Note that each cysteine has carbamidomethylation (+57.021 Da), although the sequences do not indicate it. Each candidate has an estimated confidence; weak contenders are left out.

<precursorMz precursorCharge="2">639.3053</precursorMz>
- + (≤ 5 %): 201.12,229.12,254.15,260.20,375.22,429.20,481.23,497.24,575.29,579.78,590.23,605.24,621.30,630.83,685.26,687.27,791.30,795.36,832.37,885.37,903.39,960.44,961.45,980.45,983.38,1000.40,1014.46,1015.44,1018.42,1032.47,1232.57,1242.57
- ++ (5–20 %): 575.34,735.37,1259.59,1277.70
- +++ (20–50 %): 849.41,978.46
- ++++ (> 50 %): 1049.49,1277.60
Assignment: EVAENCK[Lactyl]DIK
Estimated probability: 90%
Modified residues: lactylation on K7
Precursor error: -0.7 ppm
Bonds covered: 7 of 9
From protein: Isocitrate dehydrogenase [NAD] subunit alpha, mitochondrial (Idh3a, Q9D6R2)
Protein positions: 217-226
Protein's organism: Mus musculus
Precursor neutral mass: 1276.596 Da
What each peak is: 201.12 [a2]; 229.12 [b2]; 260.20 [y2]; 375.22 [y3]; 429.20 [b4]; 481.23 [y7-NH3²⁺]; 575.34 [y4]; 590.23 [internal-NCK[Lactyl]D]; 685.26 [b6-H2O]; 735.37 [y5]; 832.37 [y6-NH3]; 849.41 [y6]; 885.37 [b7-H2O]; 903.39 [b7]; 960.44 [y7-H2O]; 961.45 [y7-H2O 13C]; 978.46 [y7]; 1000.40 [b8-H2O]; 1018.42 [b8]; 1032.47 [y8-NH3]; 1049.49 [y8]; 1277.60 [precursor]

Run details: Taxonomy: Mus musculus. The sample: material: kidney. Peptides were generated by digestion with trypsin. The mass spectrometer was timsTOF Pro. The peak lists were processed by MaxQuant, which moves fragments of known charge to their 1+ m/z.